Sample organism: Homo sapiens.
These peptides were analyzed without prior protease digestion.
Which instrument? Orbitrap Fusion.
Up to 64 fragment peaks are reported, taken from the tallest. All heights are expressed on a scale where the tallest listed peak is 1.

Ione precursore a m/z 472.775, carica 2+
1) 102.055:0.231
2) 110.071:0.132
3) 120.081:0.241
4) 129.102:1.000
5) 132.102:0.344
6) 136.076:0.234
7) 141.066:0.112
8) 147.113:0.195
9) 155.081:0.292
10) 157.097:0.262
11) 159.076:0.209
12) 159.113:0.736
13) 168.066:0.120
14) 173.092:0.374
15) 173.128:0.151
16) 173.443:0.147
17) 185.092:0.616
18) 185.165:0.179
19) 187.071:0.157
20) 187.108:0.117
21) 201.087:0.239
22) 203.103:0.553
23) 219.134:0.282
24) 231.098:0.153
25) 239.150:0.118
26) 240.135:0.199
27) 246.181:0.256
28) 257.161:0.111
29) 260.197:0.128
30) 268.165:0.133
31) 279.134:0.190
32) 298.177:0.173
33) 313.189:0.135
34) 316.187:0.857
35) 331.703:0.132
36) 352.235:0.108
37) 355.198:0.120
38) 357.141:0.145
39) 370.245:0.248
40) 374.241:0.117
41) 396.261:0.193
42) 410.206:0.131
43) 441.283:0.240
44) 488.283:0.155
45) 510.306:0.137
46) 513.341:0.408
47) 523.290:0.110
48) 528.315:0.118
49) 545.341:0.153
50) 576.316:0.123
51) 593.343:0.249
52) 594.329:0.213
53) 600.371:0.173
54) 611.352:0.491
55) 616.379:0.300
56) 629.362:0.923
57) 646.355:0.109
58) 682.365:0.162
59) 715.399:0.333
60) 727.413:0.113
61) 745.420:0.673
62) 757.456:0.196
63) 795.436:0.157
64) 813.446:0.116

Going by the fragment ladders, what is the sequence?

The precursor's neutral mass is 943.535 Da, given m/z 472.775 and charge 2+.

y series, read from the C-terminus, starting from water plus a proton (19.018):
y1 132.102: +113.084 = L/I
y2 219.134: +87.032 = S
y3 316.187: +97.053 = P
Taking the last y ion from MH+ leaves 628.36 = a gap, left open

Here is the b series, read from the N-terminus and starting from a proton (1.007):
b2 257.161: +256.154 = perhaps K + Q (order unknown)
b3 370.245: +113.084 = L/I
b4 441.283: +71.038 = A
b5 528.315: +87.032 = S
b6 629.362: +101.047 = T
b8 813.446: +184.084 = perhaps P + S (order unknown)
Final b -> MH+ less water: 113.09 = L/I

That gives (256.154 Da)LASTPSL; these steps do not settle the rest. Any L could be I.

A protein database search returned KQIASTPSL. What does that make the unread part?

256.154 Da is KQ, whose residues add up to 256.154.
The whole peptide comes to 943.534 Da, against 943.535 measured.

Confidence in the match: almost certain
Fragment ions: y1 (132.102), y2 (219.134), b2-H2O (239.150), b2-NH3 (240.135), b2 (257.161), y3-H2O (298.177), internal-QIA (313.189), y3 (316.187), b3-H2O (352.235), b7-NH3++ (355.198), b3 (370.245), b4 (441.283), b5-H2O (510.306), b5 (528.315), b6-H2O (611.352), b6 (629.362), b8-H2O (795.436), b8 (813.446)